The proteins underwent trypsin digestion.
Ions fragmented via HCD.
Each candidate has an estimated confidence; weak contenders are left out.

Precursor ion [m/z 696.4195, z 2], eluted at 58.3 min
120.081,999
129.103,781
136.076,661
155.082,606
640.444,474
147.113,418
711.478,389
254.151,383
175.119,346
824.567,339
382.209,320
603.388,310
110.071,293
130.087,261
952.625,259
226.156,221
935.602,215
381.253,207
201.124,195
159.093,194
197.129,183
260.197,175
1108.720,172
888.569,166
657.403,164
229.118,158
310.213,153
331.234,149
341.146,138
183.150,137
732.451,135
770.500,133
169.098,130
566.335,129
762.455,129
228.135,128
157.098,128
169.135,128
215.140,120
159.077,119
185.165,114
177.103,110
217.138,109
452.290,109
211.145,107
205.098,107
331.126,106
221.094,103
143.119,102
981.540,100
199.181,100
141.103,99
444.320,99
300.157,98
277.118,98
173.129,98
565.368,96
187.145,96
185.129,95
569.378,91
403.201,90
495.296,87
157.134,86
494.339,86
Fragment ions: 129.103: y(1)-H2O, 130.087: y(1)-NH3, 147.113: y(1), 159.077: a(2), 254.151: internal PGV, 260.197: y(2), 310.213: internal PVL, 331.234: y(3), 341.146: b(4), 381.253: internal LAPV, 382.209: internal PGVQ, 444.320: y(4), 494.339: internal PVLAI, 495.296: internal PGVQL, 566.335: internal PGVQLA, 603.388: y(12)^2+, 640.444: y(6), 711.478: y(7), 824.567: y(8), 935.602: y(9)-NH3, 952.625: y(9), 1108.720: y(11)
Possible sequences:
1) DAPGVQLAPVLAIK | 0.99
Chemical formula: C64H110N16O18 | Theoretical neutral mass: 1390.8184 Da | Error: +4.3 ppm | Bonds covered: 11 of 13 | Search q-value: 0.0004 | Precursor neutral mass: 1390.824 Da | Order not shown by the fragments: D1-A2, P9-V10